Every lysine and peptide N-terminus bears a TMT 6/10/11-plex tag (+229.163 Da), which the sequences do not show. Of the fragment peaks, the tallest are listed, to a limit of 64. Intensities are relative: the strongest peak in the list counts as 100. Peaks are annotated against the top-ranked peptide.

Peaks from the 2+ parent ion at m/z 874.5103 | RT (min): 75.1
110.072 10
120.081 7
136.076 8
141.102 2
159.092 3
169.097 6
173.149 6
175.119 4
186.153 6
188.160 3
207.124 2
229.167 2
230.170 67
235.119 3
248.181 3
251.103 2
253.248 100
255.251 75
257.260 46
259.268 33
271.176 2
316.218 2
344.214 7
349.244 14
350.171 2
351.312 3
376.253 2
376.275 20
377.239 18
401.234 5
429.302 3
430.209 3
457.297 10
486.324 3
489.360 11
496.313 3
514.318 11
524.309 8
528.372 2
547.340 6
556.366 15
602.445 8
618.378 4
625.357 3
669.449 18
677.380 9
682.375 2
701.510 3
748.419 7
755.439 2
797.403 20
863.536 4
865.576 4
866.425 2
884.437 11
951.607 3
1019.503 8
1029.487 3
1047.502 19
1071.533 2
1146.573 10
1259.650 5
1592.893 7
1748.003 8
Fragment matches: imm(F) = 120.08 | imm(Y) = 136.08 | intact tag = 230.17 | a1 = 349.24 | internal SYV = 350.17 | y1 = 376.28 | b1 = 377.24 | y2 = 489.36 | a2 = 496.31 | b2 = 524.31 | y3 = 602.45 | b3 = 625.36 | y10-18^2+ = 677.38 | b4 = 682.38 | y4 = 701.51 | b5 = 797.40 | b6-18 = 866.43 | b6 = 884.44 | y6 = 951.61 | a7 = 1019.50 | b7-18 = 1029.49 | b7 = 1047.50 | b8 = 1146.57 | b9 = 1259.65 | precursor = 1748.00
Peptide: FFTGDSYVILK, 0.99
Mods: only the fixed ones | Chemical formula: C79[13C]8H132N14[15N]2O21 | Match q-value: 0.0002 | Stretches of unproven order: none

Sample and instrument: The sample is from Lathyrus oleraceus subsp. oleraceus. Proteins were subjected to digestion with trypsin. The spectra were recorded on Q Exactive.